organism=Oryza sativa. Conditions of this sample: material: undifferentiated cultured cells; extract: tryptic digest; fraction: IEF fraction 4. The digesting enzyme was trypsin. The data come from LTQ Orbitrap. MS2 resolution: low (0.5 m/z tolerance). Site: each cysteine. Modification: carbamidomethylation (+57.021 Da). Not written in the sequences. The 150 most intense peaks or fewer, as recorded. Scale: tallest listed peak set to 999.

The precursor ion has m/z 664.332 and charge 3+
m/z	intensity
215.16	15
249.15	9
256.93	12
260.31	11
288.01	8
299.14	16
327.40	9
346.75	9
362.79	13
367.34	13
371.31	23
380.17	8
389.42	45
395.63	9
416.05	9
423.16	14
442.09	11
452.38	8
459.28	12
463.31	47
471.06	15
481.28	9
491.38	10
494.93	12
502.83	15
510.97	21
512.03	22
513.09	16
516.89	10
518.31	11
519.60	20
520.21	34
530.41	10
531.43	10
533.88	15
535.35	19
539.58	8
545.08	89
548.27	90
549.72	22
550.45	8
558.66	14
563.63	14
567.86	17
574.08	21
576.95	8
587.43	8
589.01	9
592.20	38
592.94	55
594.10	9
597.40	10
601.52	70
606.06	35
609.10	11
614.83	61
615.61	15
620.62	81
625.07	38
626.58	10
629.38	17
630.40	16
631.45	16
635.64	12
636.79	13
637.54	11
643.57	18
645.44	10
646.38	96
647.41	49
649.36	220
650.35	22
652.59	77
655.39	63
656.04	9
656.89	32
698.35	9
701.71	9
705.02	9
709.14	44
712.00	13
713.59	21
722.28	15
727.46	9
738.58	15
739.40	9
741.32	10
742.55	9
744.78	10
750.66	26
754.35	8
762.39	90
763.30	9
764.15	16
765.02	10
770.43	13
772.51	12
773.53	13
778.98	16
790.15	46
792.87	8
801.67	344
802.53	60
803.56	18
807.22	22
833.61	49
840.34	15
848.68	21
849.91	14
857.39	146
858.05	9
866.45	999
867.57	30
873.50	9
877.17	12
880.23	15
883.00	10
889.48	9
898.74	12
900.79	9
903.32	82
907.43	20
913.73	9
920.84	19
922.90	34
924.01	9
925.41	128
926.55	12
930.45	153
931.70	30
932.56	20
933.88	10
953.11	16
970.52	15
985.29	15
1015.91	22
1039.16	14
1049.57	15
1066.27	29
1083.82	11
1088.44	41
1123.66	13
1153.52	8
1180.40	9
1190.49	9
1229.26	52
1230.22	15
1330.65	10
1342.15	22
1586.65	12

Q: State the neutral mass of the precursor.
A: 1989.974 Da, which is the difference m/z − 1.00728 multiplied by 3.

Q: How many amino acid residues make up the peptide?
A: 17 residues in total.

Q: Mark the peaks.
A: y5 = 548.27 | y6 +T = 649.36 | y7 +I = 762.39 | y8 +Y = 925.41 | y8++ = 463.31 | y9 +Y = 1088.44 | y9++ = 545.08 | y10++ +I = 601.52 | y14++ = 801.67 | y15++ +E = 866.45 | y16++ +K = 930.45 | y16+++ = 620.62 | b5 = 574.08 | b7 +SE = 790.15 | b8 +I = 903.32 | b9 +Y = 1066.27 | b13++ = 750.66 | b16++ +ESK = 922.90 | y11-H2O++ = 656.89 | y15-H2O++ = 857.39 | y6 13C = 650.35 | y7 13C = 763.30 | y8 13C = 926.55

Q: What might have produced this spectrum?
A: MKEGQSEIYYITGESKK - 99%

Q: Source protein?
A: Heat shock protein 81-3 (HSP81-3, Q07078), residues 457 to 473 (other genes whose proteins hold it: 1).

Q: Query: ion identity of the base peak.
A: The ion observed at m/z 866.45 is y15++. It represents the last 15 residues (EGQSEIYYITGESKK), charge 2+.

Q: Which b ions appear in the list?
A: b5, b7, b8, b9, b13 and b16.